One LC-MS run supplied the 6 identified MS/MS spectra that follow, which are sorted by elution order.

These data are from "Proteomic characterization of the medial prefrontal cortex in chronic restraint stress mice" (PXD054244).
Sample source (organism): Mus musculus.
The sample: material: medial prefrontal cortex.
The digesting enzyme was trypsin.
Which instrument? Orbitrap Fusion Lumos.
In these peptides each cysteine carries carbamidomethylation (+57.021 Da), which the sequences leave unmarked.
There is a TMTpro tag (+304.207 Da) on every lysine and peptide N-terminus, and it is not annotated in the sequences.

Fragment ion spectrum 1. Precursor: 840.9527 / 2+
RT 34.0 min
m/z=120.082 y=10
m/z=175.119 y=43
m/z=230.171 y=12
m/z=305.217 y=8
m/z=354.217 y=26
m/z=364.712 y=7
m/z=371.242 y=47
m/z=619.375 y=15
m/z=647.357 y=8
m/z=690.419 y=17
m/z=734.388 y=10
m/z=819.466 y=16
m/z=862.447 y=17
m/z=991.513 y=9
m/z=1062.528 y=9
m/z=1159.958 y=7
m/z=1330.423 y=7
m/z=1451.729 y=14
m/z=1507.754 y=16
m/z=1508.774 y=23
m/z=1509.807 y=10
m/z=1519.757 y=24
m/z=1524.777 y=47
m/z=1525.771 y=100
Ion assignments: immonium F 120.08; y1 175.12; whole tag 305.22; y3-NH3 354.22; y3 371.24; b4 619.38; y5 647.36; b5 690.42; y6 734.39; b6 819.47; y7 862.45; y9 1062.53
Sequence: GGSLAEQSFEPVR
Confidence in the match: 99%

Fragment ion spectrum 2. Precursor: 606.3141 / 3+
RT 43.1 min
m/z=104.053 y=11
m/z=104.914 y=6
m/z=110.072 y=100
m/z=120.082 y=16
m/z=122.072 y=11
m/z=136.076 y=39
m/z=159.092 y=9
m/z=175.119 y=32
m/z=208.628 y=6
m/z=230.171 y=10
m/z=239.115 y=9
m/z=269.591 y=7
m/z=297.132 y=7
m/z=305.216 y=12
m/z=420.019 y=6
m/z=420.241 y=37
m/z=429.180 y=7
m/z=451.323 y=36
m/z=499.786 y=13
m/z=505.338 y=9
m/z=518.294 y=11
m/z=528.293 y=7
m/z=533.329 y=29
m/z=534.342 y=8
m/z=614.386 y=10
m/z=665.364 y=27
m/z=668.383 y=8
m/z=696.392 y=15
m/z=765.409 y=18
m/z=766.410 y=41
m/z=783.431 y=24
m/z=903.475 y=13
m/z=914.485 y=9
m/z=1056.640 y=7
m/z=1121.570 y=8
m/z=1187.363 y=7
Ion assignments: immonium M 104.05; immonium H 110.07; immonium F 120.08; immonium Y 136.08; y1 175.12; internal HT 239.12; whole tag 305.22; b1 420.24; a2 505.34; y4 518.29; b2 533.33; y5 665.36; b3 696.39; b4-H2O 765.41; y6 766.41; b4 783.43; y7 903.48
Sequence: DIYSMHTFLTER
Confidence in the match: 99%

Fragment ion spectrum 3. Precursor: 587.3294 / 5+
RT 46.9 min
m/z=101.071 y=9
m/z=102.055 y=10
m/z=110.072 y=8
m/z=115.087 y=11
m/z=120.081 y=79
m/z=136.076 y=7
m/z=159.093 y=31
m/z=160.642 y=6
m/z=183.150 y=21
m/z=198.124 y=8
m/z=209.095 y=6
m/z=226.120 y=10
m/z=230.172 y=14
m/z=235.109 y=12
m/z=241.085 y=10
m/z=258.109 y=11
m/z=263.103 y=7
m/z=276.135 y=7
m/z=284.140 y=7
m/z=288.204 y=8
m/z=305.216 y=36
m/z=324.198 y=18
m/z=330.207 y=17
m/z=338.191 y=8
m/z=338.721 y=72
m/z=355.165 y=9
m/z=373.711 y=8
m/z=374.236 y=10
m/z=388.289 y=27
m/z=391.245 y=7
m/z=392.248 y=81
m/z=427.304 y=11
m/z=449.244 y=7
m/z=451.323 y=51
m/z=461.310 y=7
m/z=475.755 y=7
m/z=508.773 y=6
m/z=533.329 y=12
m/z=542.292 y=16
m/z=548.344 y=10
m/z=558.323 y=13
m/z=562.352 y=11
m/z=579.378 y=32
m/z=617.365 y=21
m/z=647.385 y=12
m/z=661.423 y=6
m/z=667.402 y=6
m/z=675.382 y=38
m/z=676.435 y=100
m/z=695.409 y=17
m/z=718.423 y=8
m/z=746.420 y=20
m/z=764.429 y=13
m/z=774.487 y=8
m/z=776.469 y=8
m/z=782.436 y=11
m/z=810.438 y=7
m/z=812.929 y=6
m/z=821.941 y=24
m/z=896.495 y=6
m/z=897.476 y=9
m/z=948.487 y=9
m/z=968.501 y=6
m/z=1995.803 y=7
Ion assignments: immonium Q 101.07; immonium E 102.06; immonium F 120.08; immonium W 159.09; internal PQ-CO 198.12; internal PQ 226.12; internal DF-CO 235.11; internal QE 258.11; internal DF 263.10; internal FQ 276.14; internal PW 284.14; whole tag 305.22; y3-NH3²⁺ 330.21; y3²⁺ 338.72; internal QEP 355.17; b1 392.25; y1 451.32; a2 461.31; y2-NH3 562.35; y2 579.38; a3 647.39; b3 675.38; y3 676.44; internal DFK 695.41; a4 718.42; b4 746.42; b8²⁺ 764.43; internal SDFK 782.44; internal DFKD 810.44; b9²⁺ 821.94; b6 948.49
Sequence: SPWASDFKDFQEPLPQK
Confidence in the match: 99%

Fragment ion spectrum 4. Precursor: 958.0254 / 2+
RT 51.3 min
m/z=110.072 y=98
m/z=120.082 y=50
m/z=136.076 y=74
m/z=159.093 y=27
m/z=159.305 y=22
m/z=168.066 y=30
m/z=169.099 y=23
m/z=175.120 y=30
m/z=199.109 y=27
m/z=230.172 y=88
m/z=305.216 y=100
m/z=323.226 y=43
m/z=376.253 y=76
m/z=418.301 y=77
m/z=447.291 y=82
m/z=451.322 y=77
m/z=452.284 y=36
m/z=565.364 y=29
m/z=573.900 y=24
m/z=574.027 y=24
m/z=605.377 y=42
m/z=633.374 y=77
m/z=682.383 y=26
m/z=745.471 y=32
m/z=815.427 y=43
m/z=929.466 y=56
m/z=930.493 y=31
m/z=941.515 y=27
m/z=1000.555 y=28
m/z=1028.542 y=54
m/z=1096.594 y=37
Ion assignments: immonium F 120.08; immonium W 159.09; whole tag 305.22; b1 376.25; b2 447.29; y1 451.32; y2 565.36; a3 605.38; b3 633.37; y7 1096.59
Sequence: AAWWPEFSANK
Confidence in the match: 99%

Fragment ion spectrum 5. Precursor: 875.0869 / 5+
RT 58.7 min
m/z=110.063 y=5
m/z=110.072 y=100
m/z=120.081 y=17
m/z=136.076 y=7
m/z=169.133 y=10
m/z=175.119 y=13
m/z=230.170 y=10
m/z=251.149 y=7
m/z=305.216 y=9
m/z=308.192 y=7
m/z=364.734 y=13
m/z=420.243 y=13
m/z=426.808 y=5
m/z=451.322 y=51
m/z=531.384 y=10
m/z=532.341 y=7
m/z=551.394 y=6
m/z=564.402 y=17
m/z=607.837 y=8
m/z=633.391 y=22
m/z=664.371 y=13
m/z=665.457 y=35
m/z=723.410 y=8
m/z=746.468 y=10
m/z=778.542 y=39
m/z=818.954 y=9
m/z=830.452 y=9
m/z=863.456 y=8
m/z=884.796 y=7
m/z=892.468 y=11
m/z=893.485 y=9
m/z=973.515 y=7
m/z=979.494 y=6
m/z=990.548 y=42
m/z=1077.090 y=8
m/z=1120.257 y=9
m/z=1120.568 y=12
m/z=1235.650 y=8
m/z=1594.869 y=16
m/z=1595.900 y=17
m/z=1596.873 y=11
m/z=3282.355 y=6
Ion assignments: immonium H 110.07; immonium F 120.08; immonium Y 136.08; whole tag 305.22; y1 451.32; b2 532.34; y2 564.40; b3 633.39; y3 665.46; b4 746.47; y4 778.54; b12²⁺ 818.95; b6-NH3 973.52; b6 990.55; b21-H2O²⁺ 1235.65
Sequence: NLTIEDPVEALHLGTLMAAHGYFFPISDHVLTLK
Confidence in the match: 90%

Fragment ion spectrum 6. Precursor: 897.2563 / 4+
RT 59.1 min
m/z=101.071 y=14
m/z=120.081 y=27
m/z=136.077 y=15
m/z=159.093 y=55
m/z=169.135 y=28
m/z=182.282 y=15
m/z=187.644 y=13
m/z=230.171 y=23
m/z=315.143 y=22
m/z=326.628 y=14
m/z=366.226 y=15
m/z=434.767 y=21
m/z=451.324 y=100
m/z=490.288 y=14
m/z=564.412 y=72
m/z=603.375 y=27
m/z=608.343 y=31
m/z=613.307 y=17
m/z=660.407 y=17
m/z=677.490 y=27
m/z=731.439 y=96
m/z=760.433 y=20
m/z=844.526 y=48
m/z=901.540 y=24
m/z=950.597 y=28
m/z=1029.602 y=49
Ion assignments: immonium Q 101.07; immonium W 159.09; internal QW 315.14; y1 451.32; b2 490.29; y2 564.41; b3 603.38; b4 660.41; y3 677.49; b5 731.44; y13²⁺ 760.43; b6 844.53; b7 901.54; y6 950.60; b8 1029.60
Sequence: NALGALGQWQLEVGEPVPSGAGSLGSELIK
Confidence in the match: 90%